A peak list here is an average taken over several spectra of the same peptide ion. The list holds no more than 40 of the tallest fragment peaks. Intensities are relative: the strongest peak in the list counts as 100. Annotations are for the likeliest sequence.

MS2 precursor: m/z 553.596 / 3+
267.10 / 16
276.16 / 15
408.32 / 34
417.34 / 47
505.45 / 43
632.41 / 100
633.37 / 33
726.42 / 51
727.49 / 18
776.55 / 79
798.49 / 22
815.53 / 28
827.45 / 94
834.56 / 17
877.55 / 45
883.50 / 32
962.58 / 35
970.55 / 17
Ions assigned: 417.34 [y(3)+] | 632.41 [y(6)+] | 776.55 [y(8)+] | 962.58 [y(10)+] | 883.50 [b(8)+] | 970.55 [b(9)+] | 815.53 [y(9)-H2O+] | 505.45 [b(10)-H2O++] | 798.49 [a(7)+] | 633.37 [y(6)+ M+1]
Ranking:
  EDRPAQEGSGGASLER (probable, 90%)
Mods: none; Theoretical neutral mass: 1657.7656 Da; Matched intensity: 60%; Bond coverage: 5 of 15; Order not shown by the fragments: E1-Q6, E7-G8, G11-S13, L14-R16

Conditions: Material from Zea mays was analysed. The method of fragmentation was HCD. Fragment m/z values are accurate only to about 0.5.